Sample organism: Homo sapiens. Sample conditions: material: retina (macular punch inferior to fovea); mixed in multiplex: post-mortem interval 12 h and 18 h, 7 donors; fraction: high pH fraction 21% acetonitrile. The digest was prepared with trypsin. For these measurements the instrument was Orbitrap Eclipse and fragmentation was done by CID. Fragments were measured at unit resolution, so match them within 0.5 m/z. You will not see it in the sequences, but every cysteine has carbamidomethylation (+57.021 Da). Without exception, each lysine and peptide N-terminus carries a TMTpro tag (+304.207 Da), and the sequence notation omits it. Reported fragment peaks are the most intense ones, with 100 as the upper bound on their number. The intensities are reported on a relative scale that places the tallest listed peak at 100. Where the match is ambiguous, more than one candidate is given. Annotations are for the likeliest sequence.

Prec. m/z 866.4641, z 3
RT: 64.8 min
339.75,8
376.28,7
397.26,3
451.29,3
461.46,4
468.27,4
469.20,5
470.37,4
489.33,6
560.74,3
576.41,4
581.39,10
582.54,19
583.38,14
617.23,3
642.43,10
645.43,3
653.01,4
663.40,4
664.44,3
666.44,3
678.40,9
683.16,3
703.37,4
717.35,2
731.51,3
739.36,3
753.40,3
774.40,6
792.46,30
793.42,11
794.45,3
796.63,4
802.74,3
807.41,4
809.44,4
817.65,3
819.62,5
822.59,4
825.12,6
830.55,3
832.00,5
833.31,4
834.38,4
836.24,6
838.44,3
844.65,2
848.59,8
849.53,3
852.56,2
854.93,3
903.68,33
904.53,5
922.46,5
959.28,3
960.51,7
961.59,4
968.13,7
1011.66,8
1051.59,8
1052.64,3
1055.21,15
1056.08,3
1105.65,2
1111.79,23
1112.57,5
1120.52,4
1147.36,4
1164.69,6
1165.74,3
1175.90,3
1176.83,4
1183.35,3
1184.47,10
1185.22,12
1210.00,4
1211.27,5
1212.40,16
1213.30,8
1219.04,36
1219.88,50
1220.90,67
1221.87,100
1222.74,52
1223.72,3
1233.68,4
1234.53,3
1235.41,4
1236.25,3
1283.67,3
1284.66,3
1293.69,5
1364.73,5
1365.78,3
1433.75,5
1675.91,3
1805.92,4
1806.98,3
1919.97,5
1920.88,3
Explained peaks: 903.68 (y13 2+) | 792.46 (b5) | 1111.79 (y17 2+) | 1212.40 (b17 2+) | 1055.21 (y16 2+) | 678.40 (y3) | 1051.59 (y6) | 339.75 (y3 2+) | 1011.66 (y15 2+) | 376.28 (b1) | 968.13 (y14 2+) | 489.33 (b2) | 1164.69 (y7) | 1364.73 (y9) | 819.62 (y11 2+) | 922.46 (y5) | 1919.97 (b15) | 1433.75 (b11) | 1293.69 (y8) | 653.01 (b10 2+) | 1805.92 (y13) | 663.40 (b4) | 576.41 (b3) | 1233.68 (b9) | 1120.52 (b8) | 1806.98 (y13 isotope) | 1052.64 (y6 isotope) | 645.43 (b4-H2O) | 1920.88 (b15 isotope) | 838.44 (b13 2+) | 1234.53 (b9 isotope) | 1165.74 (y7 isotope) | 1365.78 (y9 isotope) | 854.93 (y12 2+) | 739.36 (y10 2+) | 1675.91 (b13) | 717.35 (b11 2+)
Plausible peptides:
1. ALSSEPACLAEIEEDKAR 99%
Modified residues: only the fixed ones | Elemental formula: C98[13C]14H187N25[15N]4O38S | Calculated mass: 2596.3664 Da | Matched intensity: 31% | Bonds covered: 15 of 17 | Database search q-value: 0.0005 | From protein: DNA-dependent protein kinase catalytic subunit (PRKDC, P78527) | Residues: 3340-3357 | Protein's organism: Homo sapiens | Neutral mass: 2596.370 Da | Order taken from the database: E14-D15, K16-A17